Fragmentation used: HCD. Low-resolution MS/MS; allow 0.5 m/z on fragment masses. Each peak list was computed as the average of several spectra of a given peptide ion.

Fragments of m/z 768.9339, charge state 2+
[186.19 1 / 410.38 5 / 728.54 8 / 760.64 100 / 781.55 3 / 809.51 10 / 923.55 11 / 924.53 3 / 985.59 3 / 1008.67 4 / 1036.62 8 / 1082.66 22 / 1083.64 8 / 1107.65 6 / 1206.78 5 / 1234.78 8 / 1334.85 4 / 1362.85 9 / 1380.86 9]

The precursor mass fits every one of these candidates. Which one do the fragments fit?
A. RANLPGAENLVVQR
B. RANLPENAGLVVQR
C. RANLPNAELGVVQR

RANLPGAENLVVQR, listed as A. How many b and y ions does each candidate match? 9 for A, 7 for B and 6 for C.

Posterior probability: 0.99
Fragment annotation: {"y6": 728.54, "a8": 781.55, "b8": 809.51, "b9": 923.55, "b9+i": 924.53, "y9": 985.59, "a10": 1008.67, "b10": 1036.62, "y10": 1082.66, "y10+i": 1083.64, "a11": 1107.65, "a12": 1206.78, "b12": 1234.78, "a13": 1334.85, "b13": 1362.85, "y13": 1380.86}